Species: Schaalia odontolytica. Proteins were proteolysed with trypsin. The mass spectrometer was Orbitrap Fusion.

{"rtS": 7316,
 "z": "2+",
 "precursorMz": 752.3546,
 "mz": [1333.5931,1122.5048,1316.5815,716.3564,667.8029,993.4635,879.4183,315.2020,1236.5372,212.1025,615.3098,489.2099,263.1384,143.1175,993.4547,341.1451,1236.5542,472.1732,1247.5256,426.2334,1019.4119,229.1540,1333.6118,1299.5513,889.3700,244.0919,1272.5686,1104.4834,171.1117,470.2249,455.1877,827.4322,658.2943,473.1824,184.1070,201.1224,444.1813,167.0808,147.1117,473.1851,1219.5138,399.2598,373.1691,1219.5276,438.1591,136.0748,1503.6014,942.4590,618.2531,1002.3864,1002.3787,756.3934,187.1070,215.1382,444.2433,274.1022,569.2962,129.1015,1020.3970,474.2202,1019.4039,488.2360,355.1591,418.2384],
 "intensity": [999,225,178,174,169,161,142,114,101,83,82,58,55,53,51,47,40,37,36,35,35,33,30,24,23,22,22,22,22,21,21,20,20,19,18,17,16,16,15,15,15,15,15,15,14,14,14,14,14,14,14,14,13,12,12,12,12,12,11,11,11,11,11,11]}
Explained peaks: 147.11 y1 +K; 315.20 y3 +PA; 444.24 y4 +E; 615.31 y6 +GN; 716.36 y7 +T; 879.42 y8 +Y; 993.46 y9 +N; 1122.50 y10 +E; 1236.55 y11 +N; 1333.59 y12 +P; 171.11 b2 +AV; 129.10 y1-H2O; 201.12 y2-NH3; 426.23 y4-H2O; 488.24 y9-H2O²⁺; 1104.48 y10-H2O; 1219.53 y11-NH3; 1316.58 y12-NH3; 658.29 y12-H2O²⁺; 143.12 a2; 184.11 int(PN-CO); 212.10 int(PN); 244.09 int(NE); 341.15 int(PNE); 455.19 int(PNEN); 618.25 int(PNENY); 136.07 imm(Y)
Leading candidate: AVPNENYTGNEPAK - 0.99
Modifications: none; Chemical formula: C64H98N18O24; Calculated mass: 1502.7001 Da; Specificity: one end was not made by the enzyme